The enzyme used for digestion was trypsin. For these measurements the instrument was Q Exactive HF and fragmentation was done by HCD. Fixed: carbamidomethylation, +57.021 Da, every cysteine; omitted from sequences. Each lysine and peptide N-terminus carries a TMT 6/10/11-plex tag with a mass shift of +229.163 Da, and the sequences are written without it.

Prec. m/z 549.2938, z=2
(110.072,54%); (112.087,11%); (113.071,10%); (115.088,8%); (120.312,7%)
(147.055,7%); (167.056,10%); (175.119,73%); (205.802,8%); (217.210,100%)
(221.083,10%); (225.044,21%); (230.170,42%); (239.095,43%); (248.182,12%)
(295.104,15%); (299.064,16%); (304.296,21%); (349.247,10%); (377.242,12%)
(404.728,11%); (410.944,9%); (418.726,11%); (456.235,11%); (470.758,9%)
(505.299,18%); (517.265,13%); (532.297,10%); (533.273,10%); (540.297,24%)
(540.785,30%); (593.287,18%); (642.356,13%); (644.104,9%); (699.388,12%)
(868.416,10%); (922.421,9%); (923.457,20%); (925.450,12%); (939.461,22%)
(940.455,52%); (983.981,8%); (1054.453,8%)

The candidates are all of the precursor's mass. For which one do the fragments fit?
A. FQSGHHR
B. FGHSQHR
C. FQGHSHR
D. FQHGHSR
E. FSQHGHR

Select D (FQHGHSR). Number of matched b and y ions: 5 for A, 3 for B, 6 for C, 9 for D and 3 for E.

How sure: firm, 99%
Explained peaks: y1 at 175.119; imm H at 110.072; whole tag at 230.170; precursor-NH3++ at 540.785; precursor-H2O++ at 540.297; b6 at 923.457; b2 at 505.299; y5 at 593.287; b3 at 642.356; b1 at 377.242; b4 at 699.388; imm R-NH3 at 112.087; b5++ at 418.726; y4 at 456.235; a1 at 349.247